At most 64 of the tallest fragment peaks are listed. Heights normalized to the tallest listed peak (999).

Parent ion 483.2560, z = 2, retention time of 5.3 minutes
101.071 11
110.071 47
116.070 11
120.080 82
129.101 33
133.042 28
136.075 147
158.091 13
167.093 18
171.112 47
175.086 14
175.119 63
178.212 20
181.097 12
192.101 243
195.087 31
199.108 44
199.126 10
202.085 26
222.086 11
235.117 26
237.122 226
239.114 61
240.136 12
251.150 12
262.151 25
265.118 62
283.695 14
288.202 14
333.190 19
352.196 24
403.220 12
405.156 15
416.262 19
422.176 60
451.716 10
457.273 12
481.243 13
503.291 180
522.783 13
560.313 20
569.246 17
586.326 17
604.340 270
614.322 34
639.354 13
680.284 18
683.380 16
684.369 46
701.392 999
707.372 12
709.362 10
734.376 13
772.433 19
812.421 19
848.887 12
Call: YTPTSQLR
Chance of being right: 0.99
PTMs: none
Elemental formula: C42H68N12O14
Calculated monoisotopic mass: 964.4978 Da
Error: -0.4 ppm
Bond coverage: 6 of 7
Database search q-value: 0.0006
Neutral mass: 964.497 Da
Peak identities: immonium Q at 101.071; immonium Y at 136.075; y1-NH3 at 158.091; int. TP-CO at 171.112; y1 at 175.119; int. TP-H2O at 181.097; int. TP at 199.108; a2 at 237.122; b2 at 265.118; y2 at 288.202; y3 at 416.262; y4 at 503.291; y5-H2O at 586.326; y5 at 604.340; y6-H2O at 683.380; y6-NH3 at 684.369; y6 at 701.392

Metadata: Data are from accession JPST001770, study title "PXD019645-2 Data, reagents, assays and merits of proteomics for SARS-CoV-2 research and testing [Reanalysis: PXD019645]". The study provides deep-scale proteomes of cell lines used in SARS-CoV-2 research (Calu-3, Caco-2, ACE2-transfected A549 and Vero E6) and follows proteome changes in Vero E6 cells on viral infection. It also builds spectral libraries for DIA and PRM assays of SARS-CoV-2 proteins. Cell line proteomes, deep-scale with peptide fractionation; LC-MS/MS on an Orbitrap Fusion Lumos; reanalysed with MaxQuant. Protease used: trypsin. The measurements were made on Orbitrap Fusion Lumos.